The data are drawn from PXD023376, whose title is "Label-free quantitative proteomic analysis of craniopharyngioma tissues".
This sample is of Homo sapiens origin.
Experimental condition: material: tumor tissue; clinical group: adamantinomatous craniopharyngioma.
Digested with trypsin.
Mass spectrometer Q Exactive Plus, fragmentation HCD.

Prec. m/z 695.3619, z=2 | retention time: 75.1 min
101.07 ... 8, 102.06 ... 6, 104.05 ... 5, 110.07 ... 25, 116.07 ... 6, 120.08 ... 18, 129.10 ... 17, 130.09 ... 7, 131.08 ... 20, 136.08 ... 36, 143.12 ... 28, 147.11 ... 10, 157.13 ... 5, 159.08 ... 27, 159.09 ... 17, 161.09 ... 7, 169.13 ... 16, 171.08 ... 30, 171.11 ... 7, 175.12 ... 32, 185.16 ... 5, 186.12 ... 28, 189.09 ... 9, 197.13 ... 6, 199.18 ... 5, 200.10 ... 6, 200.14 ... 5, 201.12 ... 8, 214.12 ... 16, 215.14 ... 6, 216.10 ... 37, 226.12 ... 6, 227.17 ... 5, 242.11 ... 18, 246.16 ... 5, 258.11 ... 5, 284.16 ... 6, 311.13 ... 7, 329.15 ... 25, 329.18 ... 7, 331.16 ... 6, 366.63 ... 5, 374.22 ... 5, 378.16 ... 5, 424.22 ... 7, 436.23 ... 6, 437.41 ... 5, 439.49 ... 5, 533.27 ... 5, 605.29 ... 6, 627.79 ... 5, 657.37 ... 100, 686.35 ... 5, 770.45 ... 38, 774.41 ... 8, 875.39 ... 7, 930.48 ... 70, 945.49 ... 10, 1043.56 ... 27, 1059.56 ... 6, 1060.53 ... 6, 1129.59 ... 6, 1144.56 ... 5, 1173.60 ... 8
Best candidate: SASTLC(+57.02)LPSVGAAR, confident, 98%
Elemental formula: C57H100N18O20S
Calculated monoisotopic mass: 1388.7082 Da
Mass error: +0.8 ppm
Explained intensity: 47%
Cleavages seen: 8 of 13
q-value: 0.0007
Observed mass: 1388.709 Da
Order taken from the database: S1-A2, S3-T4, P8-V10, G11-A12
Marked peaks:
* 657.37 = y7
* 930.48 = y9
* 770.45 = y8
* 175.12 = y1
* 171.08 = int. ST-H2O
* 1043.56 = y10
* 159.08 = b2
* 329.15 = b4-H2O
* 131.08 = a2
* 189.09 = int. ST
* 161.09 = int. ST-CO
* 197.13 = int. TL-H2O
* 284.16 = int. PSV
* 215.14 = int. TL
* 200.10 = int. GAA
* 246.16 = y2
* 374.22 = y4
* 1144.56 = b12